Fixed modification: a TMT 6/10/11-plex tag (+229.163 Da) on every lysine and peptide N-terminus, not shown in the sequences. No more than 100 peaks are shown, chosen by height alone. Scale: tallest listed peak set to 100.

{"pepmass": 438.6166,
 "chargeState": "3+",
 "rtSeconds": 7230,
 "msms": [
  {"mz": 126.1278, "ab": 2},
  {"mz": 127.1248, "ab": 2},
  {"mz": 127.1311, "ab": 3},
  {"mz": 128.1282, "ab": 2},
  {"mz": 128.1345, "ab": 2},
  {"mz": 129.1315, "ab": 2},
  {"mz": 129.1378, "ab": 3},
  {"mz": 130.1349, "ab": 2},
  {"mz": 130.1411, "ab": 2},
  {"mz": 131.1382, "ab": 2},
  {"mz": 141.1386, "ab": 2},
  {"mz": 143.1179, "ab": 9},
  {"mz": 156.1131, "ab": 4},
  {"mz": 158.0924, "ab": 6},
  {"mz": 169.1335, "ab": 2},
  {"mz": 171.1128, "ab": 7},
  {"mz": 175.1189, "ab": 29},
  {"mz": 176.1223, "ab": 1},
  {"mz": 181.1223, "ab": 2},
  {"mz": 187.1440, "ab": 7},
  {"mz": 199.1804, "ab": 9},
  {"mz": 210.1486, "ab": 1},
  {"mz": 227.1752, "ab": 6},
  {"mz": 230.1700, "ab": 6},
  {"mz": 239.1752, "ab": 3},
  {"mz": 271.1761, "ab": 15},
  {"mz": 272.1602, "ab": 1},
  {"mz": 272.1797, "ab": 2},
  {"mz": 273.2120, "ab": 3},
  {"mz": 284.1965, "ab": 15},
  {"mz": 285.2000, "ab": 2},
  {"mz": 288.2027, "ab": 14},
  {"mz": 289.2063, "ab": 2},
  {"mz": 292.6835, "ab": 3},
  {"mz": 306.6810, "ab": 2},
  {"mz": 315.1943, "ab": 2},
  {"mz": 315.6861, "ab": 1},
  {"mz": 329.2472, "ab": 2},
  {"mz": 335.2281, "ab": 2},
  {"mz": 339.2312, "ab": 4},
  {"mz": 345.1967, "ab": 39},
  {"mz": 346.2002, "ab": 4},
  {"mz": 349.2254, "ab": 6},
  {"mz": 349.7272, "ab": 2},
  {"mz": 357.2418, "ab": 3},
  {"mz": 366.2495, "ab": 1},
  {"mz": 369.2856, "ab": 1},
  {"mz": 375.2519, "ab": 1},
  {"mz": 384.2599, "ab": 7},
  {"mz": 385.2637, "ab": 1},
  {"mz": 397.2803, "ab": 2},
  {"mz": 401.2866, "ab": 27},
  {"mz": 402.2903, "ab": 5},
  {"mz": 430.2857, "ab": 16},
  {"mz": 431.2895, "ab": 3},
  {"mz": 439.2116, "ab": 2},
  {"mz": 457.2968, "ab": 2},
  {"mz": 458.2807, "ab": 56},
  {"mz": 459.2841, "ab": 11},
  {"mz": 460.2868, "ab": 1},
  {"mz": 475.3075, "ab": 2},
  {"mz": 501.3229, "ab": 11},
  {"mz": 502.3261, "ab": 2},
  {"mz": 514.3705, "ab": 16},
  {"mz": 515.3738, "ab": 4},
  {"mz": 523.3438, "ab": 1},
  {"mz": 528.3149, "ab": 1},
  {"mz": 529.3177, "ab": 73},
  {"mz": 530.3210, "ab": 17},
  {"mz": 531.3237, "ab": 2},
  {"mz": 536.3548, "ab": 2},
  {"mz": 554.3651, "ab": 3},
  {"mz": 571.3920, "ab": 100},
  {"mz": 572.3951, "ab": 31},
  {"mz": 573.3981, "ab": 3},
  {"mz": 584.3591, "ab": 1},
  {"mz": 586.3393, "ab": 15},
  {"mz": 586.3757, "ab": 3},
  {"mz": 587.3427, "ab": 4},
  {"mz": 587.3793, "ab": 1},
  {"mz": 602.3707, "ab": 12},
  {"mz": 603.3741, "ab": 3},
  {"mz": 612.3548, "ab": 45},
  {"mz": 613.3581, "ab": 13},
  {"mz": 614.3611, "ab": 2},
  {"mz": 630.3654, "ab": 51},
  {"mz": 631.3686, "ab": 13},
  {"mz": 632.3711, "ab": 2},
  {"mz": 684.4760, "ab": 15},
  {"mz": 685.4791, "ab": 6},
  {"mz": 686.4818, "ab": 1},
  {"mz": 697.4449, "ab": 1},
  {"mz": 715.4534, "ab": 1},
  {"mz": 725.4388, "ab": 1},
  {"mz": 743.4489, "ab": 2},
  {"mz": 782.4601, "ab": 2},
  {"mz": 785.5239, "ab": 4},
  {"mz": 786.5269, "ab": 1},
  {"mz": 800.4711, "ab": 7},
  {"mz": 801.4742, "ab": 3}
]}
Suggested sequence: DLATIGLLLR
Probability: 0.99
Modifications: only the fixed ones; Formula: C57[13C]4H109N14[15N]O16; Calculated monoisotopic mass: 1312.8281 Da; Mass error: -0.1 ppm; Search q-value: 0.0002; Source protein: Titin (sls, Q9I7U4); Protein positions: 7463-7472; Protein's organism: Drosophila melanogaster; Observed mass: 1312.828 Da; Stretches of unproven order: none
Fragment ions:
reporter 126.13
reporter 127.12
reporter 127.13
reporter 128.13
reporter 128.13
reporter 129.13
reporter 129.14
reporter 130.13
reporter 130.14
reporter 131.14
internal IG-CO 143.12
y1-NH3 158.09
internal IG 171.11
y1 175.12
y1+i 176.12
internal LL-CO 199.18
internal LL 227.18
whole tag 230.17
y2-NH3 271.18
internal TIG 272.16
y2-NH3+i 272.18
internal IGL 284.20
internal IGL+i 285.20
y2 288.20
y2+i 289.21
b1 345.20
b1+i 346.20
y3-NH3 384.26
y3-NH3+i 385.26
internal IGLL 397.28
y3 401.29
y3+i 402.29
a2 430.29
a2+i 431.29
b2 458.28
b2+i 459.28
b2+2i 460.29
a3 501.32
a3+i 502.33
y4 514.37
y4+i 515.37
b3 529.32
b3+i 530.32
b3+2i 531.32
y5-NH3 554.37
y5 571.39
y5+i 572.40
y5+2i 573.40
a4 602.37
a4+i 603.37
b4-H2O 612.35
b4-H2O+i 613.36
b4-H2O+2i 614.36
b4 630.37
b4+i 631.37
b4+2i 632.37
y6 684.48
y6+i 685.48
y6+2i 686.48
a5 715.45
b5-H2O 725.44
b5 743.45
b6-H2O 782.46
y7 785.52
y7+i 786.53
b6 800.47
b6+i 801.47

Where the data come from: The specimen is from Drosophila melanogaster. Experimental condition: run type: fraction series; strain: w1118; material: thorax (skeletal muscle), male; mixed conditions: age 1 week and 8 weeks; fraction: 12. Protease for the digest: trypsin. Acquired on Orbitrap Fusion with HCD.